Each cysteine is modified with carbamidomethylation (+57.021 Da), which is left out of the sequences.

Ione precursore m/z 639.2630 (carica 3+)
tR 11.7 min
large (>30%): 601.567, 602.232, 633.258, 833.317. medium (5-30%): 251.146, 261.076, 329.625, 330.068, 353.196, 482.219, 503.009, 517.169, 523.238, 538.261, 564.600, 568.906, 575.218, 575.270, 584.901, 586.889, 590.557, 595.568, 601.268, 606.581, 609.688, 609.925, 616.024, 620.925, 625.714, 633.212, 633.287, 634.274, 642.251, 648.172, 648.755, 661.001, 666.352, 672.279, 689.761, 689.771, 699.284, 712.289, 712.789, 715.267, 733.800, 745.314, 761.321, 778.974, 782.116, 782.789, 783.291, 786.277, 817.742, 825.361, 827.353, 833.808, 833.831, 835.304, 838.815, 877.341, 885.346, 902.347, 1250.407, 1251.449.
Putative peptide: IHTGEKPY[Phospho]QCEECGK, probability 60% or IHTGEKPY[Phospho]ECQECGK, probability 30%
Another sequence also explains some of the peaks.
Annotated peaks, taking the likeliest candidate: 251.15 [b2] | 538.26 [b5] | 601.57 [y14+++] | 625.71 [y9++] | 633.26 [p-H2O+++] | 666.35 [b6] | 689.76 [y10++] | 712.29 [b11++] | 712.79 [b11++ isotope] | 782.79 [y12++] | 783.29 [y12++ isotope] | 833.32 [y13++] | 885.35 [b14++] | 1250.41 [y9]

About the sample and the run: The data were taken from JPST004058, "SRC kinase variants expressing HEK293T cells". This sample is of Homo sapiens origin. Experimental condition: strain: HEK293T; material: cell lysate; extract: TiO2 phosphopeptide enrichment. The enzyme used for digestion was trypsin.